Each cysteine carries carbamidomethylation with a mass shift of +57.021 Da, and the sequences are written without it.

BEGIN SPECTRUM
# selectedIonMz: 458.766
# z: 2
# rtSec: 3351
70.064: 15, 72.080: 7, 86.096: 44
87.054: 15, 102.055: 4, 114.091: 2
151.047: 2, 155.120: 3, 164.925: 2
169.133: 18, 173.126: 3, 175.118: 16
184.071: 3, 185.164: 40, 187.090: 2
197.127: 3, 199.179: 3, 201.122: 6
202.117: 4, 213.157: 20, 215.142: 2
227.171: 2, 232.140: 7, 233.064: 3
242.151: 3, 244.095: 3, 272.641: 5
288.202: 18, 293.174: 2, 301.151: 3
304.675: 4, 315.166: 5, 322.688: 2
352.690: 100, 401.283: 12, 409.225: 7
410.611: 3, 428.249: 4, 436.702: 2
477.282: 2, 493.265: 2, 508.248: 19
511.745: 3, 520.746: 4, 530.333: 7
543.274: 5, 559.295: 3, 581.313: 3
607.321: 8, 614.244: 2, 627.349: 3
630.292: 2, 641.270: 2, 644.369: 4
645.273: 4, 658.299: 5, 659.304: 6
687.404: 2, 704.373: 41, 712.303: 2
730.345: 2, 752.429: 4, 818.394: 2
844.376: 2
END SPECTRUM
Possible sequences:
- VLPVFEGR: confident, 99%
Formula: C43H69N11O11
Theoretical neutral mass: 915.5178 Da
Explained intensity: 65%
Observed mass: 915.517 Da
Assigned peaks: 70.064 [imm(P)] | 72.080 [imm(V)] | 86.096 [imm(L/I)] | 102.055 [imm(E)] | 169.133 [internal-PV-CO] | 175.118 [y1] | 185.164 [a2] | 197.127 [internal-PV] | 213.157 [b2] | 232.140 [y2] | 352.690 [y6^2] | 409.225 [y7^2] | 508.248 [y4] | 607.321 [y5] | 704.373 [y6]
Further peaks fit a co-eluting peptide: LSNLDDANEIIR, charge 3, m/z 458.24; its peaks: 201.122 [b2] | 288.202 [y2] | 315.166 [b3] | 401.283 [y3] | 428.249 [b4] | 543.274 [b5] | 644.369 [y5] | 658.299 [b6]

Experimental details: The biological material was derived from Haloferax mediterranei ATCC 33500. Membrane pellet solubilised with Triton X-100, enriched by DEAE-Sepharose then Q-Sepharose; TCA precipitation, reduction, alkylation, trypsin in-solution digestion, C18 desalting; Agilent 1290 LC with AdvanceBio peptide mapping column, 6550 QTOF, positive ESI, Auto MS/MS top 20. The sample: strain: R-4 (ATCC 33500); material: membrane fraction (detergent micelles); genotype: wild type; treatment: anaerobic with 50 mM nitrate (denitrifying); time: 6 days anaerobic incubation; medium: 20% salt water with 0.5% yeast extract; extract: Triton X-100 solubilised membrane proteins; method: reversed-phase peptide LC, positive ESI QTOF, Auto MS/MS. The proteins had been digested by trypsin. MS/MS fragmentation: CID.